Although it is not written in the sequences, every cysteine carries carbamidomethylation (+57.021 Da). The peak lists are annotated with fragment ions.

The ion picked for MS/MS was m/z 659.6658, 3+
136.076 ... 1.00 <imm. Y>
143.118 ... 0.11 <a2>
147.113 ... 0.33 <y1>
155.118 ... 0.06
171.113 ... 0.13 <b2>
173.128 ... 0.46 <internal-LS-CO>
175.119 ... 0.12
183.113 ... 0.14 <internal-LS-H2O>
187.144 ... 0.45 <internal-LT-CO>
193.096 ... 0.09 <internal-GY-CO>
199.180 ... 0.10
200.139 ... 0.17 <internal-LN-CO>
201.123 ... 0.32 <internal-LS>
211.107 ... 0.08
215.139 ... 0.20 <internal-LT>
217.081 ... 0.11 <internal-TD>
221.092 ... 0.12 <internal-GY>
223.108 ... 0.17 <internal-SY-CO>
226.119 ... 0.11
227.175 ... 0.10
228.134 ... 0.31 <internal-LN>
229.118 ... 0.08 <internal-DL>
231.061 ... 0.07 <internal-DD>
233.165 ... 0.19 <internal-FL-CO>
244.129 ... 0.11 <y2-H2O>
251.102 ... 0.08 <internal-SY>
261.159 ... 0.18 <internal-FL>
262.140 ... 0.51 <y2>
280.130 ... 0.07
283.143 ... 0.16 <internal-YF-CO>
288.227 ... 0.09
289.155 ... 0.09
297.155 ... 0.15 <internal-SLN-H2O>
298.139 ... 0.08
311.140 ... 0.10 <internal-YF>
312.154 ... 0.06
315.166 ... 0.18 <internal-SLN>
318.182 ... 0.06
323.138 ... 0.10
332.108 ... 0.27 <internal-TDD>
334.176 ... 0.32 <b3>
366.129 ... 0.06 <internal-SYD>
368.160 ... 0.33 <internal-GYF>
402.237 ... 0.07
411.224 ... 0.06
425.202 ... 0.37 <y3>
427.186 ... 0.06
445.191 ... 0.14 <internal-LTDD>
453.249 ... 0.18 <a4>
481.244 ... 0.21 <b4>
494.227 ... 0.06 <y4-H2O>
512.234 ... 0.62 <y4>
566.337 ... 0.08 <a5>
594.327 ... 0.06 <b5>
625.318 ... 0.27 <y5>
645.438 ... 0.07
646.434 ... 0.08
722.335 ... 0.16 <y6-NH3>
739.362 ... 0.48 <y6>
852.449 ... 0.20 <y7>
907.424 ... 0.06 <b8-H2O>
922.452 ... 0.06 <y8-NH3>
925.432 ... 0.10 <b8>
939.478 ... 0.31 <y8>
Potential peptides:
  IGYFLTDDLSLNLSYDK | 0.99
Mods: none
Formula: C91H137N19O30
Calculated mass: 1975.9779 Da
Backbone bonds with an ion: 13 of 16
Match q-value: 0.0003
Neutral mass: 1975.976 Da
Order not shown by the fragments: I1-G2, T6-D8

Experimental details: The proteins were cleaved with trypsin. Instrument and fragmentation method: Q Exactive, HCD.